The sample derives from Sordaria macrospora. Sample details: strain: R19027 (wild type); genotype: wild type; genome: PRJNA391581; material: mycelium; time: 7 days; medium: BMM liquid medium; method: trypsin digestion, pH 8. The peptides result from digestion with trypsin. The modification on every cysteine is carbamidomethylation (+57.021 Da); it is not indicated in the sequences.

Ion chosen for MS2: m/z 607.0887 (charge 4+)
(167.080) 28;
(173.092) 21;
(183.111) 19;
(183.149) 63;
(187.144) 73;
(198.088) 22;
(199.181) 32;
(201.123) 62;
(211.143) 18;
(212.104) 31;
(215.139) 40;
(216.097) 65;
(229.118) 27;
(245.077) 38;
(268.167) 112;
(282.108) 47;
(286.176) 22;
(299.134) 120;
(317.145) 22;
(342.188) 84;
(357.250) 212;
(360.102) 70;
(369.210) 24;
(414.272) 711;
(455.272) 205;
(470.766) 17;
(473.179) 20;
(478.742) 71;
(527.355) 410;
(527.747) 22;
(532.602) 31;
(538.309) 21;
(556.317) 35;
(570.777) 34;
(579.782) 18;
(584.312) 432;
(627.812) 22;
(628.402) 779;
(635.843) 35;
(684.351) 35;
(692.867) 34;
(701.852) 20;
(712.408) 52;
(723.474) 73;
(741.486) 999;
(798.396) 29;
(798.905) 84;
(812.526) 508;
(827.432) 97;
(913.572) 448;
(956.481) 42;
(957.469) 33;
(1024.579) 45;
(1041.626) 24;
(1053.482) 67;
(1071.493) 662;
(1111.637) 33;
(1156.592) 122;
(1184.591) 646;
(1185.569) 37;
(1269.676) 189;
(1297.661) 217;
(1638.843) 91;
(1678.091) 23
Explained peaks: y7 at 741.486, y6 at 628.402, y4 at 414.272, b9 at 1071.493, b10 at 1184.591, y8 at 812.526, y9 at 913.572, b5 at 584.312, y5 at 527.355, b11 at 1297.661, y3 at 357.250, b4 at 455.272, a11 at 1269.676, a10 at 1156.592, int(SQT-H2O) at 299.134, int(LGP) at 268.167, b7 at 827.432, b3 at 342.188, b14-NH3²⁺ at 798.905, y7-H2O at 723.474, int(LT-CO) at 187.144, b8²⁺ at 478.742, int(DED) at 360.102, b9-H2O at 1053.482, int(SQ) at 216.097, int(PL-CO) at 183.149, int(LS) at 201.123, b6 at 712.408, b8 at 956.481, int(LT) at 215.139, int(DE) at 245.077, y11-NH3²⁺ at 556.317, b12-NH3²⁺ at 684.351, b12²⁺ at 692.867, y11-NH3 at 1111.637, b14-H2O²⁺ at 798.396, int(DI) at 229.118, int(TLGP) at 369.210, y10 at 1041.626, int(TAL) at 286.176, b9-NH3²⁺ at 527.747, int(SQT) at 317.145, int(SQ-H2O) at 198.088, int(TA) at 173.092, int(LS-H2O) at 183.111, int(PL) at 211.143
Candidate: RGQLEKDEDILSQTALTLGPLK 99%
PTMs: none | Chemical formula: C105H181N29O36 | Calculated mass: 2424.3224 Da | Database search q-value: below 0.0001 | From protein: Ubiquitin carboxyl-terminal hydrolase (SMACR_00977, A0A8S8ZP99) | Protein positions: 211-232